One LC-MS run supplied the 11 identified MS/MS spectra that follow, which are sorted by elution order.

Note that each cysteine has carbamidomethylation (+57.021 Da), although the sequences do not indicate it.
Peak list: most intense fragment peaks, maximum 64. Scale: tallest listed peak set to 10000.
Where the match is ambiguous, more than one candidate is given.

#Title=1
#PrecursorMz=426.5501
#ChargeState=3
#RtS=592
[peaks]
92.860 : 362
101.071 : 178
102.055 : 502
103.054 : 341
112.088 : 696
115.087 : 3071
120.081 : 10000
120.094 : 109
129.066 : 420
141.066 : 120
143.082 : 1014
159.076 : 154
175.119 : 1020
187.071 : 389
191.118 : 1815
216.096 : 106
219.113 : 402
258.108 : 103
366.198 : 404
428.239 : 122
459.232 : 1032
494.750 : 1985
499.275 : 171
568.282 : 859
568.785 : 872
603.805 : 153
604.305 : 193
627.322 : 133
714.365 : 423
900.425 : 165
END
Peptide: AAFAGESQANRR
Confidence: confident
Share of listed intensity explained: 96%
Order not fixed by the main ion series: G5-E6, S7-R11
Peak identities:
Q immonium 101.07
E immonium 102.06
R-NH3 immonium 112.09
a2 115.09
F immonium 120.08
internal AG 129.07
b2 143.08
internal GE-CO 159.08
y1 175.12
internal GE 187.07
internal AF-CO 191.12
internal SQ 216.10
internal AF 219.11
internal AGE 258.11
y6++ 366.20
y3-NH3 428.24
y8++ 459.23
y9++ 494.75
y4-NH3 499.28
y10++ 568.28
y10++ isotope 568.79
y11++ 603.81
y11++ isotope 604.31
y6-NH3 714.37
y8-NH3 900.43

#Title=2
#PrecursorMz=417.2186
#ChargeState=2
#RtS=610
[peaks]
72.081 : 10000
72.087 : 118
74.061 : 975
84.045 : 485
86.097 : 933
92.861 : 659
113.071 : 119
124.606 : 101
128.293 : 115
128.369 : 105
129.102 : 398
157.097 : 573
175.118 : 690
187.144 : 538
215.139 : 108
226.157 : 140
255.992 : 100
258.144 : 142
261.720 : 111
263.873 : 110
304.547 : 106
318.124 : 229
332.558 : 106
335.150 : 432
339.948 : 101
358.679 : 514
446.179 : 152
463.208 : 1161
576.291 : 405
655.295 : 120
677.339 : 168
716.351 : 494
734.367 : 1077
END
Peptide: VGTLQCR
Confidence: confident
Share of listed intensity explained: 90%
Order not fixed by the main ion series: none
Peak identities:
V immonium 72.08
T immonium 74.06
Q-NH3 immonium 84.05
L/I immonium 86.10
a2 129.10
b2 157.10
y1 175.12
internal TL-CO 187.14
internal TL 215.14
b3 258.14
y2-NH3 318.12
y2 335.15
y6-H2O++ 358.68
y3-NH3 446.18
y3 463.21
y4 576.29
y5 677.34
y6-H2O 716.35
y6 734.37

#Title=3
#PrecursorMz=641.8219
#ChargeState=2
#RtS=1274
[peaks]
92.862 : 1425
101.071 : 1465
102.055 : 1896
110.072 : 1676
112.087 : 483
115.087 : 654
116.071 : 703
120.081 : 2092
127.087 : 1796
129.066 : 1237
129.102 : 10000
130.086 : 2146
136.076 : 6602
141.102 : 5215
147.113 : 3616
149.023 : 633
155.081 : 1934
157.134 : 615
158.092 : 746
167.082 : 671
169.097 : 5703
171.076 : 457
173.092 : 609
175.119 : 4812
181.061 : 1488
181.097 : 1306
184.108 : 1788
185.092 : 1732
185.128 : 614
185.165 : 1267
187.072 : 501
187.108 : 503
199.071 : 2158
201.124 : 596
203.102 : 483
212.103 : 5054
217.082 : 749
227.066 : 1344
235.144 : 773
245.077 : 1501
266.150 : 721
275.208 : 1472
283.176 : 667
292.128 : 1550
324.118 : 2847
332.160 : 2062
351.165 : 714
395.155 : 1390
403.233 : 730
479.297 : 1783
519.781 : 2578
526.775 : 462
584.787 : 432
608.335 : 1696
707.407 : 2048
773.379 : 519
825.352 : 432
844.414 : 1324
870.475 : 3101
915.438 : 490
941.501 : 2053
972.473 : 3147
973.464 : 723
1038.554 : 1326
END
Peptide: EDPAYVEGFKK
Confidence: confident
Share of listed intensity explained: 46%
Order not fixed by the main ion series: E1-D2, G8-F9
Peak identities:
a1 102.06
F immonium 120.08
y1-H2O 129.10
y1-NH3 130.09
Y immonium 136.08
y1 147.11
a2 217.08
b2-H2O 227.07
b2 245.08
y2 275.21
b3-H2O 324.12
internal PAY 332.16
b4-H2O 395.16
y4 479.30
y9++ 519.78
y5 608.34
y6 707.41
y7 870.48
y8 941.50
y9 1038.55

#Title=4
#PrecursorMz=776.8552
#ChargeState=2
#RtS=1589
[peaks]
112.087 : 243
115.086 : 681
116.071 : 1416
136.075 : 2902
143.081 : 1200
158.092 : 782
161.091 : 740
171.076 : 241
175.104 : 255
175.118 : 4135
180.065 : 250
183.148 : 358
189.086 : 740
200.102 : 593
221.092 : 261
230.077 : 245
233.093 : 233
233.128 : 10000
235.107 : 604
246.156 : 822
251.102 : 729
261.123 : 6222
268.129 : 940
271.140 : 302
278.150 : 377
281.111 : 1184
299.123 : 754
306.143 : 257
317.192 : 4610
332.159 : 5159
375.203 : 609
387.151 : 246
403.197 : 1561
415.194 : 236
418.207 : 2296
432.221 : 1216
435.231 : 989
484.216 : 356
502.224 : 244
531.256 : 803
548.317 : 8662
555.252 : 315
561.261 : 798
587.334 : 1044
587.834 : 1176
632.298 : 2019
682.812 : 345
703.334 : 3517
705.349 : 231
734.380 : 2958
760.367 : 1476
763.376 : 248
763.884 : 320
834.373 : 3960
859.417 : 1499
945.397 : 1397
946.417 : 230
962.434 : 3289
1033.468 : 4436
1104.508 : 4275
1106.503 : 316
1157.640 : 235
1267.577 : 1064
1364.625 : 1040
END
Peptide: STPYAAQMAAEDAAR
Confidence: confident
Share of listed intensity explained: 70%
Order not fixed by the main ion series: S1-T2
Peak identities:
R-NH3 immonium 112.09
internal AA-CO 115.09
Y immonium 136.08
internal AA 143.08
y1-NH3 158.09
a2 161.09
b2-H2O 171.08
y1 175.12
b2 189.09
internal AQ 200.10
internal PY-CO 233.13
internal YA 235.11
y2 246.16
internal PY 261.12
b3-H2O 268.13
internal AAQ 271.14
internal YAA 306.14
y3 317.19
internal PYA 332.16
internal AAED 387.15
internal PYAA 403.20
y4-NH3 415.19
y4 432.22
b5-H2O 502.22
internal PYAAQ 531.26
y5 561.26
y6 632.30
y13++ 682.81
y7 703.33
y8 834.37
y9 962.43
y10 1033.47
y11 1104.51
y12 1267.58
y13 1364.63

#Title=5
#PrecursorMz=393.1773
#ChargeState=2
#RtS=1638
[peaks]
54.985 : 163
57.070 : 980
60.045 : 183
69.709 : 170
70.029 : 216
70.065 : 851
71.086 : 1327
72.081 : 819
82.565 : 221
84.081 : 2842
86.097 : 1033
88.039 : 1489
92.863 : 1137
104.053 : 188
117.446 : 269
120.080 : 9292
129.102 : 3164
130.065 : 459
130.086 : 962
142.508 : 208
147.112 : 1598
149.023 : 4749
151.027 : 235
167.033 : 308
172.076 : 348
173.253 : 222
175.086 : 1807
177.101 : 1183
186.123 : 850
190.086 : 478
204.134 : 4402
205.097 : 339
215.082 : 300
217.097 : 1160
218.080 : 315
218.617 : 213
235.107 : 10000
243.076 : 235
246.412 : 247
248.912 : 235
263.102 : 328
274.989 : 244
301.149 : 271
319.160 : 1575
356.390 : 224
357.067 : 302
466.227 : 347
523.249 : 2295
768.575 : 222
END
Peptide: DFGFDGK
Confidence: confident
Share of listed intensity explained: 67%
Order not fixed by the main ion series: D1-F2
Peak identities:
K-NH3 immonium 84.08
a1 88.04
F immonium 120.08
y1-H2O 129.10
y1-NH3 130.09
y1 147.11
internal FG-CO 177.10
y2-H2O 186.12
y2 204.13
internal FG 205.10
a2 235.11
b2 263.10
y3-H2O 301.15
y3 319.16
y4 466.23
y5 523.25

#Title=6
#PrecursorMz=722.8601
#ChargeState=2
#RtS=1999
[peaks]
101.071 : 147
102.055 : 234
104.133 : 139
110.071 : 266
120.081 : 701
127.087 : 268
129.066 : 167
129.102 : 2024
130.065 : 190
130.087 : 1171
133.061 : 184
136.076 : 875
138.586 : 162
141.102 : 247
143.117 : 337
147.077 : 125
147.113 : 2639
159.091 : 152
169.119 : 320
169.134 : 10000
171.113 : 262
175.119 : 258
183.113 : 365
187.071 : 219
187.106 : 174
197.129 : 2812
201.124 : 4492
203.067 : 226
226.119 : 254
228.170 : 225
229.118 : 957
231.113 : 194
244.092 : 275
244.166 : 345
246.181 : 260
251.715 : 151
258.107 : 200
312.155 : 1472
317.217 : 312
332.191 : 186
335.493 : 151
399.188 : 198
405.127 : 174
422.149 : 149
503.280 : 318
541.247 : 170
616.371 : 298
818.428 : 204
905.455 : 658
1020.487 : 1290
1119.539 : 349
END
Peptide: DLPVDSSDLGEAVK
Confidence: confident
Share of listed intensity explained: 46%
Order not fixed by the main ion series: D1-L2, S7-D8, G10-E11
Peak identities:
E immonium 102.06
y1-H2O 129.10
y1-NH3 130.09
y1 147.11
a2 201.12
y2-H2O 228.17
b2 229.12
y2 246.18
internal GEA 258.11
internal PVD 312.16
y3 317.22
internal PVDS 399.19
internal DSSD 405.13
y5 503.28
y6 616.37
y8 818.43
y9 905.46
y10 1020.49
y11 1119.54

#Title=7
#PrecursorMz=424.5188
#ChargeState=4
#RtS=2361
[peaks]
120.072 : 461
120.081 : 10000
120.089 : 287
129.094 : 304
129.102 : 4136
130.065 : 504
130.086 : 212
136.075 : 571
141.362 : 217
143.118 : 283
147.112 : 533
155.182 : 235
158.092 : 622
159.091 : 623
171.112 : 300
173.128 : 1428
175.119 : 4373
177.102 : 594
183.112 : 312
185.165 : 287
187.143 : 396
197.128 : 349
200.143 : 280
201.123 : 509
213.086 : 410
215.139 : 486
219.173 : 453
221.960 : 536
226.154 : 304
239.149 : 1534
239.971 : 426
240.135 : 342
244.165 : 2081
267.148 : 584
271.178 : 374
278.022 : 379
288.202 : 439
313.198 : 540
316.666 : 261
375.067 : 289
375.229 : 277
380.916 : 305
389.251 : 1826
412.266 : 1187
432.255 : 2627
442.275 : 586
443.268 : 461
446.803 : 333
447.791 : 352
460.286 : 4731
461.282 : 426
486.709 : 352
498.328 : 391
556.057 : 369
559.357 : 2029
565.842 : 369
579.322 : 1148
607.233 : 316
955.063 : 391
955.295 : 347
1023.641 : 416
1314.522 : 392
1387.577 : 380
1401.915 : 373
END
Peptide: KAGLKPDITVIVATIR
Confidence: fairly confident
Share of listed intensity explained: 55%
Order not fixed by the main ion series: K1-A2, G3-I11
Peak identities:
b3-H2O++ 120.08
internal GL-CO 143.12
y1-NH3 158.09
internal GL 171.11
internal TV-CO 173.13
y1 175.12
b2-NH3 183.11
internal IT-CO 187.14
internal IT-H2O 197.13
b2 200.14
internal TV 201.12
internal PD 213.09
internal IT 215.14
internal KP 226.15
b3-H2O 239.15
b3-NH3 240.14
y2-NH3 271.18
y2 288.20
y3 389.25
y4-H2O 442.28
y4 460.29
y5 559.36

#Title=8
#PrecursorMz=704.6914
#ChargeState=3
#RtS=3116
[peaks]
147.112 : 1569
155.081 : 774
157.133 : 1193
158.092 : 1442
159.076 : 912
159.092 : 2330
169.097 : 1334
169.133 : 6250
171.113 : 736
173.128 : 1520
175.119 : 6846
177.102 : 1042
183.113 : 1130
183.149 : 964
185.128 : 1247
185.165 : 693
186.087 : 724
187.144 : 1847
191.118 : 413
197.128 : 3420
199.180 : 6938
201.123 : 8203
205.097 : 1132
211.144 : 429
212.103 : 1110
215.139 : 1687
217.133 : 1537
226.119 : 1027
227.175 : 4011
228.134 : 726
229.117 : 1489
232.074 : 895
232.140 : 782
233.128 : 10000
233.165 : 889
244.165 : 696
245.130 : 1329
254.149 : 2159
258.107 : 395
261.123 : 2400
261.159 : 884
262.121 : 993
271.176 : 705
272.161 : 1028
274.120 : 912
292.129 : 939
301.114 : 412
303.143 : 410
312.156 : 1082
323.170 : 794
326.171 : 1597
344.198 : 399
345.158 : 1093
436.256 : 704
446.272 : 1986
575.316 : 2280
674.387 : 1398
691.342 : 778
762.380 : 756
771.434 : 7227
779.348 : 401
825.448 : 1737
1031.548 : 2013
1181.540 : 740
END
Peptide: FGSLCALGGFAPYPVESALR
Confidence: fairly confident
Share of listed intensity explained: 31%
Order not fixed by the main ion series: F1-G2, L4-A11, P12-Y13, S17-L19
Peak identities:
y1-NH3 158.09
y1 175.12
a2 177.10
b2 205.10
internal LGG 228.13
internal SAL-H2O 254.15
internal GGF 262.12
y2-NH3 271.18
internal SAL 272.16
b3-H2O 274.12
b3 292.13
internal PVE 326.17
internal LCA 345.16
y4 446.27
y5 575.32
y6 674.39
y7 771.43
y9 1031.55

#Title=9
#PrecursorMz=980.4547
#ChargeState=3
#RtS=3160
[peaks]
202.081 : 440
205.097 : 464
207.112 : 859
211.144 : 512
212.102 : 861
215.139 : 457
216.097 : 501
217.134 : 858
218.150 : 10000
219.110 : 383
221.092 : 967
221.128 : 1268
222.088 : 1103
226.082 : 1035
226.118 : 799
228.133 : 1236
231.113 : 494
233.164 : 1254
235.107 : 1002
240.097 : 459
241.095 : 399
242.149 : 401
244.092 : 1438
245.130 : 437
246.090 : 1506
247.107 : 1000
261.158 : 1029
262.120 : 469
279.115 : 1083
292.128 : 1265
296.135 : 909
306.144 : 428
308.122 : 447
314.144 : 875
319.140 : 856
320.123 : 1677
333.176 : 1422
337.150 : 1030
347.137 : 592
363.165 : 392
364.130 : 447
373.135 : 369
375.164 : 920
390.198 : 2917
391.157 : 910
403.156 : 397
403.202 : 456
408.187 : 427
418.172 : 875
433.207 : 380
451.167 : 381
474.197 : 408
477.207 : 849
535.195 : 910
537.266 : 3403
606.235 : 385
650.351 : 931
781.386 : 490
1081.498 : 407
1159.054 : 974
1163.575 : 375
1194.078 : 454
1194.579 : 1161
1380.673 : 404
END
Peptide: GMGSGYAGVENELFFRPNTMMLFGDAK
Confidence: fairly confident
Share of listed intensity explained: 53%
Order not fixed by the main ion series: G1-G3, S4-Y6, A7-F15, R16-M20, A26-K27
Peak identities:
internal GSG 202.08
y2 218.15
internal AGV 228.13
internal GDA 244.09
b3 246.09
internal GYA 292.13
internal SGY 308.12
internal FGD 320.12
y3 333.18
internal NTM 347.14
internal ENE 373.14
y4 390.20
internal FGDA 391.16
internal LFGD 433.21
b6-H2O 535.20
y5 537.27
b7-H2O 606.24
y6 650.35
y7 781.39
y21++ 1194.08
y21++ isotope 1194.58
y12 1380.67

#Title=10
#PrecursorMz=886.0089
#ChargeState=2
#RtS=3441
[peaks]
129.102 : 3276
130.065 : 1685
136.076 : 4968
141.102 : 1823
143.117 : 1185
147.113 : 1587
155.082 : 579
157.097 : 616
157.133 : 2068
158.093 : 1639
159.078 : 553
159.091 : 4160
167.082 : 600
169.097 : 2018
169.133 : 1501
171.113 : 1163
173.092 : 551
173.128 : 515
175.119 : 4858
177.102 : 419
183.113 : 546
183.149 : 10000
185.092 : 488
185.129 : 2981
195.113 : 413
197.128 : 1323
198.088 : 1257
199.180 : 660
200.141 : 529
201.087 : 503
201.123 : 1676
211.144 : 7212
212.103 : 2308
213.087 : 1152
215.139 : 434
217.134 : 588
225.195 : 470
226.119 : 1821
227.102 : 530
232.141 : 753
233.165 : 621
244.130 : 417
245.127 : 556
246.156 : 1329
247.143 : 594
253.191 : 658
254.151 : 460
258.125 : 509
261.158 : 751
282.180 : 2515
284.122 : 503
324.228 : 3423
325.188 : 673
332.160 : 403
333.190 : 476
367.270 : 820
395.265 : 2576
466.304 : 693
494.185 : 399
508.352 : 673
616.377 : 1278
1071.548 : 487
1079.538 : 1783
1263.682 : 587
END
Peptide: IAPILALGSGFDGLLTGR
Confidence: confident
Share of listed intensity explained: 28%
Order not fixed by the main ion series: I1-A2, A6-L7, G8-D12, G13-L15
Peak identities:
a2 157.13
y1-NH3 158.09
y1 175.12
b2 185.13
y2 232.14
b3 282.18
internal PIL 324.23
y3 333.19
a4 367.27
b4 395.27
b5 508.35
y6 616.38
y11 1079.54
y13 1263.68

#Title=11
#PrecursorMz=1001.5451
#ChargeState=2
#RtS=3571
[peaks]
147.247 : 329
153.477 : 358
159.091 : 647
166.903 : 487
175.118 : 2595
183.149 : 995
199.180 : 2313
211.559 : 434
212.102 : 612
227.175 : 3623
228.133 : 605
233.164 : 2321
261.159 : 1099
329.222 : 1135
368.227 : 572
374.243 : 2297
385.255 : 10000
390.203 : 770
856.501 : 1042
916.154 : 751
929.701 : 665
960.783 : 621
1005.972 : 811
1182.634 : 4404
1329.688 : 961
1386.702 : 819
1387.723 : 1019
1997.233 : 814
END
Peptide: ILFLEGFPNMQVLDPLR
Confidence: fairly confident
Share of listed intensity explained: 75%
Order not fixed by the main ion series: L4-G6, P8-D14, P15-L16
Peak identities:
y1 175.12
a2 199.18
internal PN 212.10
b2 227.18
internal QV 228.13
internal LF-CO 233.16
internal LF 261.16
y3-NH3 368.23
b3 374.24
y3 385.26
internal FLE 390.20
y10 1182.63
y11 1329.69

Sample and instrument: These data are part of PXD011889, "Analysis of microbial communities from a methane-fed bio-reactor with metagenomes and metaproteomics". Microbial communities from a methane-fed bioreactor using selenate as the electron acceptor were studied to link community members to methane oxidation and selenate reduction. Metagenomes from biological replicates served as the protein database for metaproteomic detection of expressed proteins. Conditions of this sample: organism: bioreactor microbial community (Methylocystis, Pseudoxanthomonas, Meiothermus); treatment: methane with selenate as electron acceptor. enzyme=trypsin. Mass spectrometer Q Exactive Plus, fragmentation HCD.